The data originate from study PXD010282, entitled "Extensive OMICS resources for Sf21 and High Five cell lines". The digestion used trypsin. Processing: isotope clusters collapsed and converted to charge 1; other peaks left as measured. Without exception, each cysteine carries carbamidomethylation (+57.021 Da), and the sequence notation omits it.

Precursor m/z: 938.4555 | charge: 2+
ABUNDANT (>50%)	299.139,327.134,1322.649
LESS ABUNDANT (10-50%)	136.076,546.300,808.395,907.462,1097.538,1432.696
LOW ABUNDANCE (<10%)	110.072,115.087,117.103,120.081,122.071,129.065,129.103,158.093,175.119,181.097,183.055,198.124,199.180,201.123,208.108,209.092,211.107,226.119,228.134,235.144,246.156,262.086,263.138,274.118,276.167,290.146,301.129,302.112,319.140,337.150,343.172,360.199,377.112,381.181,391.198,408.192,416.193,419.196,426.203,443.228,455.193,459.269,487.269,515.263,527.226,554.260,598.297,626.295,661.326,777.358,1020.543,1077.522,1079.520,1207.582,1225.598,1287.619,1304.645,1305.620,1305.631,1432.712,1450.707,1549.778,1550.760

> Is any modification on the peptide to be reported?
Yes. Modification(s): oxidation to kynurenine on W7.

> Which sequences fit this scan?
YYVQPQW[Trp->Kynurenin]VFDSVNAR
Posterior probability: 90%

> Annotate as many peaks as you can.
ion	m/z
imm F	120.081
imm Y	136.076
y1-NH3	158.093
y1	175.119
int. QP-CO	198.124
int. QP	226.119
int. VQ	228.134
int. YV-CO	235.144
y2	246.156
int. YV	263.138
a2	299.139
int. QW[Trp->Kynurenin]	319.140
b2	327.134
y3-NH3	343.172
y3	360.199
int. YVQ	391.198
b3-H2O	408.192
int. PQW[Trp->Kynurenin]	416.193
b3	426.203
y4	459.269
int. PQW[Trp->Kynurenin]V	515.263
y5	546.300
b4	554.260
y6	661.326
int. PQW[Trp->Kynurenin]VFD	777.358
y7	808.395
y8	907.462
y9-H2O	1079.520
y9	1097.538
y10-H2O	1207.582
y10	1225.598
y11-H2O	1304.645
y11-NH3	1305.620
y11	1322.649
y12-H2O	1432.696
y12	1450.707
y13	1549.778

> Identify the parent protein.
Pescadillo homolog (SFRICE_015315, A0A2H1VIK2, Spodoptera frugiperda), residues 390 to 404; it is shared, with other genes numbering 2.

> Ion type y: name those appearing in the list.
y1, y2, y3, y4, y5, y6, y7, y8, y9, y10, y11, y12 and y13.